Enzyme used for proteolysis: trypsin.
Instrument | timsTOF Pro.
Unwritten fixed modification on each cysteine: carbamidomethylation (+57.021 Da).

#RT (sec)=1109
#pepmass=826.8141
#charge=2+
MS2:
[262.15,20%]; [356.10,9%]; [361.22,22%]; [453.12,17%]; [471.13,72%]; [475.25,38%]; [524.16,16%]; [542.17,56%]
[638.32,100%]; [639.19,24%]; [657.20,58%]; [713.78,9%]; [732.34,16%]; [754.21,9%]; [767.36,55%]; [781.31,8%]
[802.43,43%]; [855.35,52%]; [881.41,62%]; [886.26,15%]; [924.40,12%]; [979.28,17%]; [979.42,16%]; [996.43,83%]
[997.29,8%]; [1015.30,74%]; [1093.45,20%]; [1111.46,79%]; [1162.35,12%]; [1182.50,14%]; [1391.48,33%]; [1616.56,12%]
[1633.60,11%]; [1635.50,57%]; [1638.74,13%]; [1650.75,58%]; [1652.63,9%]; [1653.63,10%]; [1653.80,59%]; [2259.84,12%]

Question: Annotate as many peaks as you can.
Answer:
- 262.15: y2+ +SR
- 361.22: y3+ +V
- 475.25: y4+ +N
- 638.32: y5+ +Y
- 767.36: y6+ +E
- 881.41: y7+ +N
- 996.43: y8+ +D
- 1111.46: y9+ +D
- 1182.50: y10+ +A
- 713.78: y12++ +ED
- 356.10: b3+ +[-17.0265]-QDE
- 471.13: b4+ +D
- 542.17: b5+ +A
- 657.20: b6+ +D
- 886.26: b8+ +DN
- 1015.30: b9+ +E
- 1391.48: b12+ +YNV
- 1093.45: y9-H2O+
- 453.12: b4-H2O+
- 524.16: b5-H2O+
- 639.19: b6-H2O+
- 754.21: b7-H2O+
- 997.29: b9-H2O+
- 1652.63: parent+
- 1653.63: parent+ M+1

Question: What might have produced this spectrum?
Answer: {"[-17.0265]-QDEDADDNEYNVSR": "very strong"}

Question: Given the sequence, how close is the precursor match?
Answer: The calculated value is m/z 826.8190, and the resulting error is -5.9 ppm.